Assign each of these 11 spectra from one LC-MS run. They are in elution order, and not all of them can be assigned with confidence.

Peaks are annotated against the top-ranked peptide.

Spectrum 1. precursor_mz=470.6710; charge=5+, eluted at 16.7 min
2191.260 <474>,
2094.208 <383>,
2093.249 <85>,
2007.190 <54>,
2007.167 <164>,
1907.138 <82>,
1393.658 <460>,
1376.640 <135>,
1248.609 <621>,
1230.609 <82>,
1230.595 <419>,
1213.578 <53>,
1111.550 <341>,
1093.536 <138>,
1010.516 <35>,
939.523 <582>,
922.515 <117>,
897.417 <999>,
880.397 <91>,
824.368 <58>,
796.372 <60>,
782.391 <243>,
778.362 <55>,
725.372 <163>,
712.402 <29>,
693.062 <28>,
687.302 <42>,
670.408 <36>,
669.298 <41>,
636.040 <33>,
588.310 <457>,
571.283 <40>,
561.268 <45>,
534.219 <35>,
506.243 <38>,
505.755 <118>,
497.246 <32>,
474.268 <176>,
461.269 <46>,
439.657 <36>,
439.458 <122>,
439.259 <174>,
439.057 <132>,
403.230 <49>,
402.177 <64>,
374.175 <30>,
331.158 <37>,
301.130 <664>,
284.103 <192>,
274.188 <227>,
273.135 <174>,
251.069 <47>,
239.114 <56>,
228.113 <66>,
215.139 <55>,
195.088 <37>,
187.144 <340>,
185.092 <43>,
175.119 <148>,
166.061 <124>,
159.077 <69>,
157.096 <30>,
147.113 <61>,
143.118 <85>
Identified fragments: y1 175.119; y18 2007.167; y19 2094.208; y20 2191.260; y20^5+ 439.057; b2 159.077; y20^5+ iso1 439.259; y20^5+ iso2 439.458; y20^5+ iso3 439.657
Match: SAPSTGGVK[Methyl]KPHRYRPGTVALR
Chance of being right: 10%
Other possibilities: SAPSTGGVKK[Methyl]PHRYRPGTVALR (10%)
Localization is not certain.

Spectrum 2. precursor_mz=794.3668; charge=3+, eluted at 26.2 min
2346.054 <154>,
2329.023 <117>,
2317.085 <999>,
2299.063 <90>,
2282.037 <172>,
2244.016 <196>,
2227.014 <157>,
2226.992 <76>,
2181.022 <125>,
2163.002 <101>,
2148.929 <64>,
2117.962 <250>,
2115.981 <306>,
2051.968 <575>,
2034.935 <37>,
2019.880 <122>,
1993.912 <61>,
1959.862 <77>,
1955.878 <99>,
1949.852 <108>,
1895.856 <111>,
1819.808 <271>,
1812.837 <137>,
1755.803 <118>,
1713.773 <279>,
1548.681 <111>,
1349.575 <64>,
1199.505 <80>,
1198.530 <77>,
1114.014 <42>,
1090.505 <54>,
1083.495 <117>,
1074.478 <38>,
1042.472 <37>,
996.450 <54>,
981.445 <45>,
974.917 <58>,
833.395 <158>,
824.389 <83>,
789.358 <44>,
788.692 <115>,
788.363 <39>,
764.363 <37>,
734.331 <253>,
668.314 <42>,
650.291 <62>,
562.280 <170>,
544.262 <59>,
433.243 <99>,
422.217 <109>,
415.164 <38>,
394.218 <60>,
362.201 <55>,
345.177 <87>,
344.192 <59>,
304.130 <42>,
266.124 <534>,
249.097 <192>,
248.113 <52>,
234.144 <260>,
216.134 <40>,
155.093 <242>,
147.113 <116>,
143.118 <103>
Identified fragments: y1 147.113; y2 234.144; y3 362.201; y4 433.243; y5 562.280; y7 734.331; y8 833.395; y9 996.450; y10 1083.495; y11 1198.530; y16 1713.773; y17 1812.837; y18 1959.862; y20 2115.981; y21 2244.016; b2 266.124; b4 422.217; b6 668.314; b14 1548.681; b15^2+ 824.389; b17 1819.808; b18^2+ 974.917; b19 2019.880; b20^2+ 1074.478; y2-H2O 216.134; y3-H2O 344.192; y3-NH3 345.177; y5-H2O 544.262; y20-CH4SO 2051.968; y21-NH3 2226.992; y21-NH3^2+ 1114.014; b2-H2O 248.113; b2-NH3 249.097; b17-CH4SO 1755.803; b19-CH4SO 1955.878; a4 394.218; precursor-H2O^3+ 788.363; precursor-NH3^3+ 788.692; internal GVM[Oxidation] 304.130
Match: HQGVM[Oxidation]VGMGQK[Methyl]DSYVGDEAQSK
Chance of being right: 80%
Other possibilities: n/a

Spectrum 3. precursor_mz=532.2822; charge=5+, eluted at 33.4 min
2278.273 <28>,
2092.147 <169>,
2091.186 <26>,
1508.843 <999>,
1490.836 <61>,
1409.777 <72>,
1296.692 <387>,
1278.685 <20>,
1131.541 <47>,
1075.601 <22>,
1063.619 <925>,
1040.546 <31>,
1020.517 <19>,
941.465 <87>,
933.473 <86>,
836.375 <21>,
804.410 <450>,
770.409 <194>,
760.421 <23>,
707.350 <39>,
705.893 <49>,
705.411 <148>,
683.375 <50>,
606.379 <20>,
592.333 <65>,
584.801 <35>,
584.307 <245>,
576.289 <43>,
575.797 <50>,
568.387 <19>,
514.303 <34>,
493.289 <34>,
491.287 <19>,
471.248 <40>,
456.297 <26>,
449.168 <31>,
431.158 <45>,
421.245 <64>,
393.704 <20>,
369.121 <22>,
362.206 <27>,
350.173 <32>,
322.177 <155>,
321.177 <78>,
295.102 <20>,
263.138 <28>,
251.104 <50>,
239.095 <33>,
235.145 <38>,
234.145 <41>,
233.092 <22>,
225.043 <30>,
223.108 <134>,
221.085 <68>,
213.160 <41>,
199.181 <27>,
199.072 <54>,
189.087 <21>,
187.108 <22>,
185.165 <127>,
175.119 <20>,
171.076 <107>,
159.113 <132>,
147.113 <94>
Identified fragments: y1 147.113; y2 234.145; y3 321.177; y5 491.287; y6 592.333; y8 804.410; y9 941.465; y10 1040.546; y11^2+ 584.801; y12 1296.692; y13 1409.777; y14 1508.843; y8-H2O^2+ 393.704; y11-H2O^2+ 575.797; y11-NH3^2+ 576.289; y12-H2O 1278.685; y14-H2O 1490.836; b2-H2O 199.072; b4-H2O 449.168; a2 189.087; internal VL-CO 185.165; internal VL 213.160; internal SY-CO 223.108; internal SY-H2O 233.092; internal SY 251.104; internal KQVH 493.289
Match: ESYSIYIYKVLKQVHPDTGISSK picked at isotope +2
Chance of being right: 85%
Other possibilities: n/a

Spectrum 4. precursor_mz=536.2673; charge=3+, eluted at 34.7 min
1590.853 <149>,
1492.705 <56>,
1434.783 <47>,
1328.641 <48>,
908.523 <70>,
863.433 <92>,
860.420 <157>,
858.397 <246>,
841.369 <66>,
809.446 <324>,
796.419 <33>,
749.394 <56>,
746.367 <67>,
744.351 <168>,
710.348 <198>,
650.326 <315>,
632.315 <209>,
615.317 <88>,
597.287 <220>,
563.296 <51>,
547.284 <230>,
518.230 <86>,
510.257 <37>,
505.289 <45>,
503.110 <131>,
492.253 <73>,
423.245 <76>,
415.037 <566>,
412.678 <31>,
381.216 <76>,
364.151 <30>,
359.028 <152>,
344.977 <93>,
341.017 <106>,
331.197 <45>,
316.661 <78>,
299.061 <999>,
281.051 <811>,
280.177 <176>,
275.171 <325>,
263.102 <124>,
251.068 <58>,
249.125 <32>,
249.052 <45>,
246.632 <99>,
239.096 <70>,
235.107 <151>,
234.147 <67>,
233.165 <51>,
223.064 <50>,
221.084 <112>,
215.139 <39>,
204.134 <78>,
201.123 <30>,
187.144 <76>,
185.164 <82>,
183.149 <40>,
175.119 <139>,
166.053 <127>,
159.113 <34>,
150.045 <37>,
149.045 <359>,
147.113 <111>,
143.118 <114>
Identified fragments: y1 147.113; y2 234.147; y3 381.216; y4 510.257; y5 597.287; y6 744.351; y7 858.397; b2 280.177; b4 492.253; b4^2+ 246.632; b5 563.296; b6 650.326; b7 749.394; b8 863.433; y7-NH3 841.369; b6-H2O 632.315; b6-H2O^2+ 316.661; internal FSE 364.151
Match: K[Methyl]HPDASVNFSEFSK
Chance of being right: 90%
Other possibilities: n/a

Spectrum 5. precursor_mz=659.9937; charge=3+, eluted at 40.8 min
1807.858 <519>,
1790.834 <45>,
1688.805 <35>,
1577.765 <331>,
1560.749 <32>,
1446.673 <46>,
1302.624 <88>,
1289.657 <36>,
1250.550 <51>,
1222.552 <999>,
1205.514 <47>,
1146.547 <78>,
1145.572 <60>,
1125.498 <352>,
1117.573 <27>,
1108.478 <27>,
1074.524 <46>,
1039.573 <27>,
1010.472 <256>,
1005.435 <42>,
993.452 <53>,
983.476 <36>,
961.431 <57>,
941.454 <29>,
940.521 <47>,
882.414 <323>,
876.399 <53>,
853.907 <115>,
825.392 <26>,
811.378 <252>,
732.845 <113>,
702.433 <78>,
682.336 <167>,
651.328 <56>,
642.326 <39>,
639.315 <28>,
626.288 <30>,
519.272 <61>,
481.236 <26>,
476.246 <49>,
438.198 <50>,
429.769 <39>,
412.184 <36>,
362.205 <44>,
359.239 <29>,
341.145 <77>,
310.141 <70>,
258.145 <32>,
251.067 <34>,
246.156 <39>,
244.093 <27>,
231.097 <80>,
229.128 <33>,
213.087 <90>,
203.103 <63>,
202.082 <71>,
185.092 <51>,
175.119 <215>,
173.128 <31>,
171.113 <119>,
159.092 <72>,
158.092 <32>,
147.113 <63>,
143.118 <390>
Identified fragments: nothing assigned
Match: unidentified

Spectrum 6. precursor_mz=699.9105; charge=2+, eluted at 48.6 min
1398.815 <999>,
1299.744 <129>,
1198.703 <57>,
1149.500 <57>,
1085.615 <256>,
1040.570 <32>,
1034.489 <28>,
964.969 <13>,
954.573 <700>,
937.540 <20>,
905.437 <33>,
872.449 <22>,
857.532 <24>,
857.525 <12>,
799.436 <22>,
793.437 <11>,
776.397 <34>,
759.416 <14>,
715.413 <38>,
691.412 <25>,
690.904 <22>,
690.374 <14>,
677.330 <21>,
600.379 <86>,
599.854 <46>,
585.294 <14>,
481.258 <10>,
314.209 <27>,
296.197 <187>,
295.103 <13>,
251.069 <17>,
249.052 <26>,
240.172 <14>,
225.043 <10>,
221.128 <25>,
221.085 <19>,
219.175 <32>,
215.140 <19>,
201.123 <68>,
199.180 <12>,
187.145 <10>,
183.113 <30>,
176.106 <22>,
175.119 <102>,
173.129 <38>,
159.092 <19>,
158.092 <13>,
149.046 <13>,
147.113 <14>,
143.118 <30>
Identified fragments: y1 175.119; y5 600.379; y6 715.413; y7 857.525; y8 954.573; y9 1085.615; y10 1198.703; y10^2+ 599.854; y11 1299.744; b2 201.123; b3 314.209; b7 799.436; b9 1040.570; y1-NH3 158.092; y8-NH3 937.540; b2-H2O 183.113; b3-H2O 296.197; a2 173.129; precursor-H2O^2+ 690.904; precursor 1398.815; internal TI-CO 187.145; internal TI 215.140; internal PK[Methyl] 240.172; precursor-H2O^2+ iso1 691.412
Match: VTIMPK[Methyl]DIQLAR
Chance of being right: 90%
Other possibilities: n/a

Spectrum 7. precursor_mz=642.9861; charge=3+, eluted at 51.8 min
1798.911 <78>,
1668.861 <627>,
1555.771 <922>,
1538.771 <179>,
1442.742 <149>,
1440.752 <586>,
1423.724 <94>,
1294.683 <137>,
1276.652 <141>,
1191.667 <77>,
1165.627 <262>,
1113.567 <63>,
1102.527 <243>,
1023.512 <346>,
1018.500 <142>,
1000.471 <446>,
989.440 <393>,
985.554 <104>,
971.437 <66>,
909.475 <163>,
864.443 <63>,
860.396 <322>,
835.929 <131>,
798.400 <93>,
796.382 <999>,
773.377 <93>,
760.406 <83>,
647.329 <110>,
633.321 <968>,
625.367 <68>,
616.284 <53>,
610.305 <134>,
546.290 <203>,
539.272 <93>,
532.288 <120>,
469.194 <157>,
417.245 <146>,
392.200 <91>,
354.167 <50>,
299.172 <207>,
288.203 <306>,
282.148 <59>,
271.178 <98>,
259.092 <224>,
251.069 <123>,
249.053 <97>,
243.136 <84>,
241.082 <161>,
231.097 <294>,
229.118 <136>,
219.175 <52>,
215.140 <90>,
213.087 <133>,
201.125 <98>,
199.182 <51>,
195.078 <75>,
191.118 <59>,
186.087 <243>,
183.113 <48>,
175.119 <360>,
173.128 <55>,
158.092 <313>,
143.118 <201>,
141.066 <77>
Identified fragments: y1 175.119; y2 288.203; y3 417.245; y4 546.290; y5 633.321; y6 796.382; y7 909.475; y8 1023.512; y9 1165.627; y11 1440.752; y12 1555.771; y13 1668.861; b2 259.092; b8 1018.500; y1-NH3 158.092; y2-NH3 271.178; y10-NH3 1276.652; y11-NH3 1423.724; y12-NH3 1538.771; b2-H2O 241.082; b3-H2O 354.167; b4-H2O 469.194; b8-H2O 1000.471; b9-H2O 1113.567; a2 231.097; internal LD-CO 201.125; internal EL-CO 215.140; internal LD 229.118; internal EL 243.136; internal FQK[Methyl]N 532.288
Match: EELDFQK[Methyl]NIYSEELR
Chance of being right: 90%
Other possibilities: n/a

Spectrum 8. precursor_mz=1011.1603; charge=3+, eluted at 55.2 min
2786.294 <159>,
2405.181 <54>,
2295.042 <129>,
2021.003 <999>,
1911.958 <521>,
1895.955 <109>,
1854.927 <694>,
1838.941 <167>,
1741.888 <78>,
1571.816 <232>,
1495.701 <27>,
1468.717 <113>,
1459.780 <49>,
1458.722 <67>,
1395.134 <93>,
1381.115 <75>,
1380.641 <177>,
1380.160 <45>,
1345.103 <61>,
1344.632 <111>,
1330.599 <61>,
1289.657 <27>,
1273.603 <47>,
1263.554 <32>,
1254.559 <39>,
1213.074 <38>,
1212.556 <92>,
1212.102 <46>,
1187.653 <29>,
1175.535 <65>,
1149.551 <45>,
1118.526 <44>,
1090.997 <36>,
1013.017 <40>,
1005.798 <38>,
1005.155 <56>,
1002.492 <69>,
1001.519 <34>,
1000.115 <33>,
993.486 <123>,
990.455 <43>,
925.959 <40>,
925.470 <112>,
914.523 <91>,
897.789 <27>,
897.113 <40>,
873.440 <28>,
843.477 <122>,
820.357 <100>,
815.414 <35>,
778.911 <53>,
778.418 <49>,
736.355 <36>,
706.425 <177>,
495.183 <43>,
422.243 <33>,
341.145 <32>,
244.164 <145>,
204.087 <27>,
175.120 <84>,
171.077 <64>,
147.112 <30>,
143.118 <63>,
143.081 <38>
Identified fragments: y1 175.120; y6 706.425; y7 843.477; y7^2+ 422.243; y8 914.523; y11 1187.653; y15 1571.816; y17 1741.888; y18 1838.941; y19 1895.955; y24-NH3 2405.181; b9-H2O 820.357; b11-H2O 990.455; b12-H2O 1118.526; b13-H2O 1175.535; a2 143.118; precursor-H2O^3+ 1005.155; internal GP[Oxidation]P[Oxidation]G 341.145
Match: GLDGPP[Oxidation]GP[Oxidation]DGLQGPP[Oxidation]GP[Oxidation]P[Oxidation]GTSSVAHGFLITR
Chance of being right: 15%
Other possibilities: GLDGP[Oxidation]P[Oxidation]GPDGLQGPP[Oxidation]GP[Oxidation]P[Oxidation]GTSSVAHGFLITR (15%)
Localization is not certain.

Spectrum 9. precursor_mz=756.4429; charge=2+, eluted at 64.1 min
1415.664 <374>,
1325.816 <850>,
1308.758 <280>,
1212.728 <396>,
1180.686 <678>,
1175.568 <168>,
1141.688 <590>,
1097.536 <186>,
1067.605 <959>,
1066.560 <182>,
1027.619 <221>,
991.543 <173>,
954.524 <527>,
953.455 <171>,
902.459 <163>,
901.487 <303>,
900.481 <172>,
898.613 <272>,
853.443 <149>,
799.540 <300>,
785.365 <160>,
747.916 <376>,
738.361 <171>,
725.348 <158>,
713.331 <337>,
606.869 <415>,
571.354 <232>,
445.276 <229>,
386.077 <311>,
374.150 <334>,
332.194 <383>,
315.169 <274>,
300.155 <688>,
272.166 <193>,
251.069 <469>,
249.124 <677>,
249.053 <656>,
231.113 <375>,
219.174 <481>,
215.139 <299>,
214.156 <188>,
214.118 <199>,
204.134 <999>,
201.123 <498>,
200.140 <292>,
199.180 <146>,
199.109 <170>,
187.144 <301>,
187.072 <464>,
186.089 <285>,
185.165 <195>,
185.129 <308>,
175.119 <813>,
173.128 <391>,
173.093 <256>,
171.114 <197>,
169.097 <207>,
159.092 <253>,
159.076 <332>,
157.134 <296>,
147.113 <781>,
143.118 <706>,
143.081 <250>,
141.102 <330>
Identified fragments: y1 147.113; y2 204.134; y3 332.194; y4 445.276; y7 799.540; y8 898.613; y10 1141.688; y10^2+ 571.354; y11 1212.728; y11^2+ 606.869; y12 1325.816; b2 187.072; b3 300.155; b9 954.524; b10 1067.605; b11 1180.686; b12 1308.758; y3-NH3 315.169; a2 159.076; internal LA-CO 157.134; internal LA 185.129; internal AN 186.089
Match: GELANEVK[Methyl]VLLQGK
Chance of being right: 90%
Other possibilities: n/a

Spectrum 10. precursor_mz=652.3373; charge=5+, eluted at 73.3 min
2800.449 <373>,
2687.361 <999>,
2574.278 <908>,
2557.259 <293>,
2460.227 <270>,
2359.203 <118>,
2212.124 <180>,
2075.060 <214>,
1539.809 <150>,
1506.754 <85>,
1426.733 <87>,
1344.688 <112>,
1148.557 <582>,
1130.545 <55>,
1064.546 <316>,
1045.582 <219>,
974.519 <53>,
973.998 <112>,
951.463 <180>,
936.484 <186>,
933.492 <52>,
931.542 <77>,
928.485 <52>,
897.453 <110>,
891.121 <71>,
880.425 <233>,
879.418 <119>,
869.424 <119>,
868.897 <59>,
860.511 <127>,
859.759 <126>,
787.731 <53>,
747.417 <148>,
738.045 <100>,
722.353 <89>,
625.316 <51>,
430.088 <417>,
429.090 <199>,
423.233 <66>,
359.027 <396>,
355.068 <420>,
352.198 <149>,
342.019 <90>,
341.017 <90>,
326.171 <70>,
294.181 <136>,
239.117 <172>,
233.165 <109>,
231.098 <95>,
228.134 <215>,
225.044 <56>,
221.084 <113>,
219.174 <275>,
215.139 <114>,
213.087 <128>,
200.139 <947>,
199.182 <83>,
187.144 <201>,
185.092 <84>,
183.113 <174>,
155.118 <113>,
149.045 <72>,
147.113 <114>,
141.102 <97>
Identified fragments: y1 147.113; y2 294.181; y6 722.353; y8 936.484; y10 1148.557; y17^2+ 973.998; y18 2075.060; y19 2212.124; y19^3+ 738.045; y20 2359.203; y21 2460.227; y22 2574.278; y23 2687.361; y24 2800.449; b2 228.134; y10-H2O 1130.545; y22-NH3 2557.259; y26-H2O^2+ 1506.754; a2 200.139; internal PD-CO 185.092; internal TI-CO 187.144; internal PD 213.087; internal TI 215.139; internal ET 231.098
Match: NIETIINTFHQYSVK[Methyl]LGHPDTLNQGEFK
Chance of being right: 75%
Other possibilities: n/a

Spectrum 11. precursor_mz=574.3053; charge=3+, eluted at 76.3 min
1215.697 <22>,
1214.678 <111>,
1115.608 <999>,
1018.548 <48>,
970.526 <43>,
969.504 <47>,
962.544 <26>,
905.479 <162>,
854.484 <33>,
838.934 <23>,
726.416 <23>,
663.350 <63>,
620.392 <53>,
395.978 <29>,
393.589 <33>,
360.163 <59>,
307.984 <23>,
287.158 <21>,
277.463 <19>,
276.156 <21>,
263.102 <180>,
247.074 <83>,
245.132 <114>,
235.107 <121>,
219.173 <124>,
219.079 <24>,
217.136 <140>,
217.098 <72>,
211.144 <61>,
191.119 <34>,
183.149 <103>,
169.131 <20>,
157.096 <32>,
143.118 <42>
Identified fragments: nothing assigned
Match: no confident match

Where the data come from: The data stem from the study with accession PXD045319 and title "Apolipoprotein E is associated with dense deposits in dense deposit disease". Taxonomy: Homo sapiens. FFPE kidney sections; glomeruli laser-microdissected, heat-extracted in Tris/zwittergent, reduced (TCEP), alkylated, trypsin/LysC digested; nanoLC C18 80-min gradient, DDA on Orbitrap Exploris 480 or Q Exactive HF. The protease used was trypsin.